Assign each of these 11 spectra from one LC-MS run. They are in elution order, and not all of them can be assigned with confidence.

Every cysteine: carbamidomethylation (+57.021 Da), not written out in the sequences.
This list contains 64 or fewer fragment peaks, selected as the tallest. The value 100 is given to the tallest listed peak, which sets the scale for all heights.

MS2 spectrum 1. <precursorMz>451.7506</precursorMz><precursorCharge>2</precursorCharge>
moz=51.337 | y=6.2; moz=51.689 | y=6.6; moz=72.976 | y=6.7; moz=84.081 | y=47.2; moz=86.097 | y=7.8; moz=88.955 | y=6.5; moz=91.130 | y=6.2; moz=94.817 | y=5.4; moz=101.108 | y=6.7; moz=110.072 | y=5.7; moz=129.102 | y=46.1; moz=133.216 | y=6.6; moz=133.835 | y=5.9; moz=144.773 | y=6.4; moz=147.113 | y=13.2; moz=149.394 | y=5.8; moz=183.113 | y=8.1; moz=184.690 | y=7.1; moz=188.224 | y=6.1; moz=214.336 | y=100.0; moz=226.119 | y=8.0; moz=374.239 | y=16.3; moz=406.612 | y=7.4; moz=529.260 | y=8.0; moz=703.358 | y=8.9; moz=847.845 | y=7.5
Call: KADVDLNK (90%)
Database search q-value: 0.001
Protein: Small subunit ribosomal protein S18 (CNAG_04883, J9VXH5)
Residues: 50-57
Annotated peaks: imm. K-17 (84.081); imm. L/I (86.097); a1 (101.108); y1-18 (129.102); y1 (147.113); b2-17 (183.113); y3 (374.239); b5 (529.260); y6 (703.358)

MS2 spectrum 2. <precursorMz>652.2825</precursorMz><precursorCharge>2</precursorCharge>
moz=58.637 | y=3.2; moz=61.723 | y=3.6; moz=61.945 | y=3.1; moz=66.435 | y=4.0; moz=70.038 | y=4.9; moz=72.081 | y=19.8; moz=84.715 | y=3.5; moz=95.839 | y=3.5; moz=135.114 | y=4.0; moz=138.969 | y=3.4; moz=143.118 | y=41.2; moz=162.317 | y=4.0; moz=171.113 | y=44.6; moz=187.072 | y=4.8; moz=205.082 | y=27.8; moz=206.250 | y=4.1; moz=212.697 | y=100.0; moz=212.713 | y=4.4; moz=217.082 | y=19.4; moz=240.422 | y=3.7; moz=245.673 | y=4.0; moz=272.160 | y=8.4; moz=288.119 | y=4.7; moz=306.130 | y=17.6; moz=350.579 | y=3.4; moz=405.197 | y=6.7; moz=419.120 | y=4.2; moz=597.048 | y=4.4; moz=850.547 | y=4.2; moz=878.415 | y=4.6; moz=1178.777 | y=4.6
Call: AVTDASHGCVTDA (90%)
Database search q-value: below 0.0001
Protein: dihydroxy-acid dehydratase (CNAG_05497, J9VWV5)
Residues: 584-596
Annotated peaks: imm. V (72.081); a2 (143.118); b2 (171.113); y2-18 (187.072); y2 (205.082); TD internal (217.082); b3 (272.160); y3-18 (288.119); y3 (306.130); y4 (405.197)

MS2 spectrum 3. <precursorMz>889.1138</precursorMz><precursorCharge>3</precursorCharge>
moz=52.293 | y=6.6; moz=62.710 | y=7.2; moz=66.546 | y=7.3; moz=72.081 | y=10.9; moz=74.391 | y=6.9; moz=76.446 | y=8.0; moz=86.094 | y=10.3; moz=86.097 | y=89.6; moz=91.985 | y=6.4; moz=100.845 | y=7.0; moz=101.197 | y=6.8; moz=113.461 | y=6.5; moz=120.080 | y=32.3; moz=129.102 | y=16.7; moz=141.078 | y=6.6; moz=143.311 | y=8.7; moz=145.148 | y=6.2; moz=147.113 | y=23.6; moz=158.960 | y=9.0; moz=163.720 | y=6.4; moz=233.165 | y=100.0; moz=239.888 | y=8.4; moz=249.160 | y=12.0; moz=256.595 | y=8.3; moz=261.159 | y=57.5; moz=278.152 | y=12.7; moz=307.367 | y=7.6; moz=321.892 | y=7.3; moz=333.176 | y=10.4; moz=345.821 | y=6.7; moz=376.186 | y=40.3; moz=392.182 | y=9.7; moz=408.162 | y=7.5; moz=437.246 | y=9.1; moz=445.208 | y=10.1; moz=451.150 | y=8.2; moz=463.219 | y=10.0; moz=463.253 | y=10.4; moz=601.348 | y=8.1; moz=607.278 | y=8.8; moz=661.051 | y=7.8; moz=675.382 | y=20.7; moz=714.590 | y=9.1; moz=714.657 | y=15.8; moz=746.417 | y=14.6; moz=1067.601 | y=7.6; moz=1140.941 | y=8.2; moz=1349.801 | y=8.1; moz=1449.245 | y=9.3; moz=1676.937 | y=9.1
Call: LFDSSGGNVQGNKQDAITSAGQVIMK (90%)
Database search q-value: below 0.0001
Protein: Beta-flanking protein (CNAG_04566, J9VW57)
Residues: 228-253
Annotated peaks: imm. V (72.081); imm. L/I (86.097); imm. F (120.080); y1-18 (129.102); y1 (147.113); a2 (233.165); b2 (261.159); y2 (278.152); b3 (376.186); b4-18 (445.208); b4 (463.219); b6 (607.278); y6 (675.382); y7 (746.417)

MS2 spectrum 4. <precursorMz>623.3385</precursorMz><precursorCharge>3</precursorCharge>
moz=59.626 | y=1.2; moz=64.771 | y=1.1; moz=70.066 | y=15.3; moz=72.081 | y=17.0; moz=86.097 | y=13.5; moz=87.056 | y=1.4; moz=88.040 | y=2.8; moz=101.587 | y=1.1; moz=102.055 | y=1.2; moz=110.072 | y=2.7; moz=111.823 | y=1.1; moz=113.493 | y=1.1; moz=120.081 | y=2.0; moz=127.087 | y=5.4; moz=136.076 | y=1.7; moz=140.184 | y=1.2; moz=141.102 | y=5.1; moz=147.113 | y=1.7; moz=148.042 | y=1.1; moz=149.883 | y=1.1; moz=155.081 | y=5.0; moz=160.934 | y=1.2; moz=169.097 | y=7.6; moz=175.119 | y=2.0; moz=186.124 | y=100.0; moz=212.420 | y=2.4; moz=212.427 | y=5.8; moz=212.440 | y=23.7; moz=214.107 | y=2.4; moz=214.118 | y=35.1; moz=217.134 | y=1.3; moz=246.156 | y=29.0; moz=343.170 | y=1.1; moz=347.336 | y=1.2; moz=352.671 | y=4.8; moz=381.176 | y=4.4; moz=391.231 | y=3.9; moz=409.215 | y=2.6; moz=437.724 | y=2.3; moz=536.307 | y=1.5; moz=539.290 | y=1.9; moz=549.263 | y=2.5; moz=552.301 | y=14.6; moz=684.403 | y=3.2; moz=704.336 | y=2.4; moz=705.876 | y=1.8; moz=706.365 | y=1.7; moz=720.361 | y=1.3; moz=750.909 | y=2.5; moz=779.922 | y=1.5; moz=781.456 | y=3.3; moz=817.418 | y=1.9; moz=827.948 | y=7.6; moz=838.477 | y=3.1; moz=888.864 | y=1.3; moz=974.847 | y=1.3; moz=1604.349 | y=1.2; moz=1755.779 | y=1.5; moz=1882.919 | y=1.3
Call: NVPGPESVHLGPPLLDAR (90%)
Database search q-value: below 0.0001
Protein: Stress-response A/B barrel domain-containing protein (CNAG_04785, J9VVL8)
Residues: 39-56
Annotated peaks: imm. P (70.066); imm. V (72.081); imm. L/I (86.097); a1 (87.056); imm. D (88.040); imm. E (102.055); imm. H (110.072); PG-28 internal (127.087); PG internal (155.081); y1 (175.119); a2 (186.124); b2 (214.118); y2 (246.156); y3-18 (343.170); PGPE internal (381.176); y7^2 (391.231); PPLLD internal (536.307); y16^3 (552.301); y6 (684.403); y14^2 (750.909); y7 (781.456); y16^2 (827.948); y8 (838.477)

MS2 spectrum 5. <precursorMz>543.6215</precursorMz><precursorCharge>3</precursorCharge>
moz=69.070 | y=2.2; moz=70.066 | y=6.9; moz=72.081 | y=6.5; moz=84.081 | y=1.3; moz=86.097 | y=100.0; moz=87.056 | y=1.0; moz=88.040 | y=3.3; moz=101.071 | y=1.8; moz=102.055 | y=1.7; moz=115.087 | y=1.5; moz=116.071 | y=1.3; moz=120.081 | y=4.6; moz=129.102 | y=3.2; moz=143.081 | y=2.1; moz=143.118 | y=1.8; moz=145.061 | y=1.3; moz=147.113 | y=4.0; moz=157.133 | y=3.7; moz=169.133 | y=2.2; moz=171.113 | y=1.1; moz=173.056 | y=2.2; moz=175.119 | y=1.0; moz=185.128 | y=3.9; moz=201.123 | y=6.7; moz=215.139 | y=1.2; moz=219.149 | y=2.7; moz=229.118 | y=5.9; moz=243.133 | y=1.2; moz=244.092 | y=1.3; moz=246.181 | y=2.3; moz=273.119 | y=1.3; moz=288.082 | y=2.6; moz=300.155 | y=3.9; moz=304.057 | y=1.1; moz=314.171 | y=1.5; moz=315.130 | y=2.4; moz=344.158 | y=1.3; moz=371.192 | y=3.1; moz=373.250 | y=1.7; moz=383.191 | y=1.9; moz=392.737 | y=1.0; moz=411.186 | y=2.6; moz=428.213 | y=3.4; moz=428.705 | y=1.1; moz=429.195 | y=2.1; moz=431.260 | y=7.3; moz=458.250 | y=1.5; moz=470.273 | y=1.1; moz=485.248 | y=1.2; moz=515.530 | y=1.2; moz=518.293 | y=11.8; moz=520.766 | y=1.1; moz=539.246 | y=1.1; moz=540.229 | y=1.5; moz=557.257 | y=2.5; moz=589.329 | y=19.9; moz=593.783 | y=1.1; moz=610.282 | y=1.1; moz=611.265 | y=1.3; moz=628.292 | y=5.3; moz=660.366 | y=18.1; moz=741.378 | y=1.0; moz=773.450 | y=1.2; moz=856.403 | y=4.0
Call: QDAIEALDIAASGQVK (99%)
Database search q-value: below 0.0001
Protein: alcohol dehydrogenase (CNAG_07745, J9VTL4)
Residues: 373-388
Annotated peaks: imm. V (72.081); imm. K-17 (84.081); imm. L/I (86.097); imm. D (88.040); a1 (101.071); imm. E (102.055); AA-28 internal (115.087); y1-18 (129.102); AA internal (143.081); SG internal (145.061); y1 (147.113); AI-28 internal (157.133); AI internal (185.128); LD-28 internal (201.123); IE-28 internal (215.139); LD internal (229.118); IE internal (243.133); b2 (244.092); y2 (246.181); SGQ internal (273.119); DAI internal (300.155); AIE internal (314.171); b3 (315.130); ASGQ internal (344.158); DIAA internal (371.192); b4-17 (411.186); b4 (428.213); DAIE internal (429.195); y4 (431.260); y5 (518.293); b5-18 (539.246); b5-17 (540.229); b5 (557.257); y6 (589.329); b6-18 (610.282); b6-17 (611.265); b6 (628.292); y7 (660.366); b7 (741.378); y8 (773.450); b8 (856.403)

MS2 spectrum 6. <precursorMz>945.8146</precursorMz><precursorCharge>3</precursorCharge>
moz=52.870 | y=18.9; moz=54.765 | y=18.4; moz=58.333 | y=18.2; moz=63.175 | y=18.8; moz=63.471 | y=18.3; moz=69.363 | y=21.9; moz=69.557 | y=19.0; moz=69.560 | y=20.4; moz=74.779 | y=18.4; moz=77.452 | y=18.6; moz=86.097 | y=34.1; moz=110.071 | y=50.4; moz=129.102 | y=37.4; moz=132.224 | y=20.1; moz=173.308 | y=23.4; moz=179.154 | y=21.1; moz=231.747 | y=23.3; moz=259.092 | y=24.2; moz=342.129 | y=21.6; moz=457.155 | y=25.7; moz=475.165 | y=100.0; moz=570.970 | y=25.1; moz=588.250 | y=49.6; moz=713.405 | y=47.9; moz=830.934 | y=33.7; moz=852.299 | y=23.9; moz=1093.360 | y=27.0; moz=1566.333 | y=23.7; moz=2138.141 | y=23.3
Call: [Acetyl]-SETDLKPGQNLAHLLPSSWSTEVQR (60%)
Annotated peaks: imm. L/I (86.097); imm. H (110.071); b2 (259.092); b3-18 (342.129); b4-18 (457.155); b4 (475.165); b5 (588.250)

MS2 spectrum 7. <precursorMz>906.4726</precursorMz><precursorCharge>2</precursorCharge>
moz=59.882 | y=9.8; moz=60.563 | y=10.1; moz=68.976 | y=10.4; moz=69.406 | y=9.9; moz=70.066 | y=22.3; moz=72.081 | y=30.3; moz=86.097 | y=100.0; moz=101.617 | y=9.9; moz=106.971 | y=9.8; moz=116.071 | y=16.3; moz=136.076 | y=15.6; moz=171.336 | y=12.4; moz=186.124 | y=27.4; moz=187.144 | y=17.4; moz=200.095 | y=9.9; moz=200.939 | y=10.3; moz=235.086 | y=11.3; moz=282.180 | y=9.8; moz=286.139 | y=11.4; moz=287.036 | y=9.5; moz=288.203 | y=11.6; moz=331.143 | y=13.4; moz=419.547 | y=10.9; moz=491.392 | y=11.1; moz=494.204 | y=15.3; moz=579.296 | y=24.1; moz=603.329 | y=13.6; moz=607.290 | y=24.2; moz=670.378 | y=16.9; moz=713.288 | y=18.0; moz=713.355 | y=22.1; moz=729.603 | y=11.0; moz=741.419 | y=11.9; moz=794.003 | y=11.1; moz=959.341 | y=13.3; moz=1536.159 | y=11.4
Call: LYCGLPGLATDVYTLR (60%)
Annotated peaks: imm. P (70.066); imm. V (72.081); imm. L/I (86.097); imm. Y (136.076); y2 (288.203); CGL internal (331.143); b4 (494.204); a5 (579.296); y11^2 (603.329); b5 (607.290)

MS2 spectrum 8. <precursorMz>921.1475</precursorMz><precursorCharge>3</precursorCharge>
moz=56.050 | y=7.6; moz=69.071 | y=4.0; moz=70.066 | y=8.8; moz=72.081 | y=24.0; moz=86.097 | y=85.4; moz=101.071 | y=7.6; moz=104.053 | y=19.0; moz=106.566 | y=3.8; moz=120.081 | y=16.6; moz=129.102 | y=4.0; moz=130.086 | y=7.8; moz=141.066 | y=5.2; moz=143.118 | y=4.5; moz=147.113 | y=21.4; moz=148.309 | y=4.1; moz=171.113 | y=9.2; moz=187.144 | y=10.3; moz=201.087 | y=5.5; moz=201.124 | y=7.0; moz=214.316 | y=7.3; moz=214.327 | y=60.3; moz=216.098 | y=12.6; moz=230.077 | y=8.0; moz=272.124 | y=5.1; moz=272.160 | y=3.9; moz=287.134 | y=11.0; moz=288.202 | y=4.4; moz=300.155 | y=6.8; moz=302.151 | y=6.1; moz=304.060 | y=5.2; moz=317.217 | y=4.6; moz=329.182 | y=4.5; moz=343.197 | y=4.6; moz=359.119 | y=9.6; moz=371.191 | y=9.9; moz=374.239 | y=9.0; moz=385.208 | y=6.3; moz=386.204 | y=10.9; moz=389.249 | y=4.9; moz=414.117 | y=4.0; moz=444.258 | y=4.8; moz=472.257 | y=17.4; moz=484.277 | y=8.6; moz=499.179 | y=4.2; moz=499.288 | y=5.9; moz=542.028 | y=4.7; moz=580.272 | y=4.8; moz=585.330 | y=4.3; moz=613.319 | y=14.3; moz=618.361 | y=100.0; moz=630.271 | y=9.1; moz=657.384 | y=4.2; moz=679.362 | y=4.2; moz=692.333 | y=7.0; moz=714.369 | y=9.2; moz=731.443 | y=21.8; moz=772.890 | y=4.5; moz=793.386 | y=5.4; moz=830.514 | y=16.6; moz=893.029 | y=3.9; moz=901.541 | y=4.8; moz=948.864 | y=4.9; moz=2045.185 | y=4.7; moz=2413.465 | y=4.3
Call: VAEALETGMVGANTGMISQAVIPFGGIK (90%)
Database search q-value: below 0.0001
Protein: succinate-semialdehyde dehydrogenase [NAD(P)(+)] (CNAG_01027, J9VTS1)
Residues: 501-528
Annotated peaks: imm. P (70.066); imm. V (72.081); imm. L/I (86.097); imm. Q (101.071); imm. M (104.053); imm. F (120.081); y1-18 (129.102); y1-17 (130.086); a2 (143.118); y1 (147.113); b2 (171.113); AE internal (201.087); IS internal (201.124); NT internal (216.098); AEA internal (272.124); a3 (272.160); ANT internal (287.134); b3 (300.155); GMI internal (302.151); y3 (317.217); ISQ internal (329.182); a4 (343.197); b4 (371.191); y4 (374.239); AEAL internal (385.208); SQAV internal (386.204); PFGGI internal (472.257); b5 (484.277); b6 (613.319); y6 (618.361); b7 (714.369); y7 (731.443); y8 (830.514); y9 (901.541)

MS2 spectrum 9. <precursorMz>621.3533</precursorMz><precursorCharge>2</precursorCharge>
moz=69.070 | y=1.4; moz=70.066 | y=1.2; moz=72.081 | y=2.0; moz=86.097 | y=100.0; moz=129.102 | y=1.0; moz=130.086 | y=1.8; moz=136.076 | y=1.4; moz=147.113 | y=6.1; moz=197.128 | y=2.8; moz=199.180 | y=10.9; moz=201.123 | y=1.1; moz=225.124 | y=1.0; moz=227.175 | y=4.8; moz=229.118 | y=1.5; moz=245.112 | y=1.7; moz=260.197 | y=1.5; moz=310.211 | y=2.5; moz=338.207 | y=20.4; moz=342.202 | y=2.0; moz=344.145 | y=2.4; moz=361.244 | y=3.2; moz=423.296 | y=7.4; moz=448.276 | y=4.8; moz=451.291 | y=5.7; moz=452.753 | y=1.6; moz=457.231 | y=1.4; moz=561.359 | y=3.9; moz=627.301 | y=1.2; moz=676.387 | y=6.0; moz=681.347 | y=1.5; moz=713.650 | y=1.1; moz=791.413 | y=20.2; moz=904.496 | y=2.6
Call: [Gln->pyro-Glu]-QILIDDLSTIK (99%)
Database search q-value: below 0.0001
Protein: histidinol-phosphate transaminase (CNAG_03812, J9VGN9)
Residues: 320-330
Annotated peaks: imm. L/I (86.097); y1-18 (129.102); y1-17 (130.086); y1 (147.113); a2 (197.128); IL-28 internal (199.180); LS internal (201.123); b2 (225.124); IL internal (227.175); ID internal (229.118); y2 (260.197); a3 (310.211); b3 (338.207); LID internal (342.202); IDD internal (344.145); y3 (361.244); a4 (423.296); y4 (448.276); b4 (451.291); y8^2 (452.753); LIDD internal (457.231); y5 (561.359); y6 (676.387); b6 (681.347); y7 (791.413); y8 (904.496)

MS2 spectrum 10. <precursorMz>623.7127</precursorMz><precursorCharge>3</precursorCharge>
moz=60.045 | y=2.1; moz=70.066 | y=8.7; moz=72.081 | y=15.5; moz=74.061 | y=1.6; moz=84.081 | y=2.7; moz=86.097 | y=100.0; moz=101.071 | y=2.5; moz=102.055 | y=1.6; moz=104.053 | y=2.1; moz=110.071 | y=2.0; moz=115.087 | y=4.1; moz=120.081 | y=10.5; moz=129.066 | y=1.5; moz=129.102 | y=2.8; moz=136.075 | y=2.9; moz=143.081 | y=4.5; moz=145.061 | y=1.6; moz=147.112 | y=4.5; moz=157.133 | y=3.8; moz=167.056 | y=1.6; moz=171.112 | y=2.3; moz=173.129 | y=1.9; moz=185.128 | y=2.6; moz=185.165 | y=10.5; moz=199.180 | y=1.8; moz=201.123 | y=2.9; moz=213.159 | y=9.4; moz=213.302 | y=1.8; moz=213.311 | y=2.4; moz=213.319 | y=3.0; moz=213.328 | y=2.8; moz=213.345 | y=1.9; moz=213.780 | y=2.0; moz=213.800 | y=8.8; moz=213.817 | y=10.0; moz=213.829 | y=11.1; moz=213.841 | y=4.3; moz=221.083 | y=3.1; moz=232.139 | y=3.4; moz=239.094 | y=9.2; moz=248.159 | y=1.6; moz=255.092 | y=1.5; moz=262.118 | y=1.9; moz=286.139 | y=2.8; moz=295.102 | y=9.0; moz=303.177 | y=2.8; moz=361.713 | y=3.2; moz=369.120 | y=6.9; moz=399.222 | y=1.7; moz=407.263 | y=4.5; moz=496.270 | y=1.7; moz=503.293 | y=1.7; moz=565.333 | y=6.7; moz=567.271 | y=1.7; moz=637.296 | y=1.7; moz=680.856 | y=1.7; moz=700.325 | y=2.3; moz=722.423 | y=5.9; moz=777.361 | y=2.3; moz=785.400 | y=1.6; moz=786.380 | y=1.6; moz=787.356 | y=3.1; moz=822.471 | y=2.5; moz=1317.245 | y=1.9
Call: IVPPVLPFALGSLGFLTK (90%)
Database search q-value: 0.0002
Protein: NAD kinase (CNAG_04314, J9VZ80)
Residues: 261-278
Annotated peaks: imm. S (60.045); imm. P (70.066); imm. V (72.081); y1^2 (74.061); imm. K-17 (84.081); imm. L/I (86.097); imm. F (120.081); y1-18 (129.102); GS internal (145.061); y1 (147.112); AL-28 internal (157.133); LG internal (171.112); SL-28 internal (173.129); AL internal (185.128); a2 (185.165); SL internal (201.123); b2 (213.159); y2 (248.159); b4 (407.263); y5 (565.333); y8 (822.471)

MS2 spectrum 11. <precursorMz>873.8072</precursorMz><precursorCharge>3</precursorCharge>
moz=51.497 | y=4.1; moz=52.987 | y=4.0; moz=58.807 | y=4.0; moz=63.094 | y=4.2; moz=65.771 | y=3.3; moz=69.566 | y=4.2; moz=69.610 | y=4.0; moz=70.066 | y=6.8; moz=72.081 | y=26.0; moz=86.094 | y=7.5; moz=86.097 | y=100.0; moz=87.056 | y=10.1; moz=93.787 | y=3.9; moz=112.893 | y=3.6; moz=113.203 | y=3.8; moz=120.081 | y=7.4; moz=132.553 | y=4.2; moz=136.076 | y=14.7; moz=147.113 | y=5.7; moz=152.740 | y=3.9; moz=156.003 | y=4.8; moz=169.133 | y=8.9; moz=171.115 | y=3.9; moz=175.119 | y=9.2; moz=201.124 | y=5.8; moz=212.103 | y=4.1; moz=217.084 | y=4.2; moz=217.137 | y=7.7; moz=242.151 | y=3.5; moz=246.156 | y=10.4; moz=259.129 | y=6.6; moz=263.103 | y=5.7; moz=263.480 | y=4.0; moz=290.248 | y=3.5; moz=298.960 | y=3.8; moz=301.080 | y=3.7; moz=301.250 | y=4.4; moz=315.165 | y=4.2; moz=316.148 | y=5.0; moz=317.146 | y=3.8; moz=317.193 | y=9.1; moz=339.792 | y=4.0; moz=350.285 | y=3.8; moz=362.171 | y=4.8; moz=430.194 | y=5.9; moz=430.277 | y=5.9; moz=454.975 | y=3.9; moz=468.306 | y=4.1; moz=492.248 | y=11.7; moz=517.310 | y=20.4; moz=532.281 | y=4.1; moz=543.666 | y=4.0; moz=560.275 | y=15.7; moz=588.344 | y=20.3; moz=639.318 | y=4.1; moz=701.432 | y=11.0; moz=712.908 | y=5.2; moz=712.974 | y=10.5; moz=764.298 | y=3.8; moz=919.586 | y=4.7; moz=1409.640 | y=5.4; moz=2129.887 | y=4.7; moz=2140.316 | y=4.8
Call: LMSEVPYGVLLSGGLDSSLIASIAAR (90%)
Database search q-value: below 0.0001
Protein: asparagine synthase (glutamine-hydrolyzing) (CNAG_05425, J9VX68)
Residues: 231-256
Annotated peaks: imm. P (70.066); imm. V (72.081); imm. L/I (86.097); imm. Y (136.076); GL internal (171.115); y1 (175.119); LS internal (201.124); SE internal (217.084); a2 (217.137); y2 (246.156); LSGG internal (315.165); SEV internal (316.148); y3 (317.193); y4 (430.277); y5 (517.310); a5 (532.281); b5 (560.275); y6 (588.344); b6-18 (639.318); y7 (701.432)

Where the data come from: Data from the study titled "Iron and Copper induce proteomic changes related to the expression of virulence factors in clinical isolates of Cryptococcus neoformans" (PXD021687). The sample material stems from Cryptococcus neoformans VNI. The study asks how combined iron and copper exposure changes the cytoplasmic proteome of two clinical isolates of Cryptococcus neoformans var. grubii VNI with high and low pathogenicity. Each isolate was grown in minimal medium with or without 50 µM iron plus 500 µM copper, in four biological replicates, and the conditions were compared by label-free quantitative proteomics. Experimental condition: strain: clinical isolate 2807 (VNI); material: cytoplasmic protein extract of yeast cells; medium: minimal medium. The peptides result from digestion with trypsin. Run on Q Exactive HF.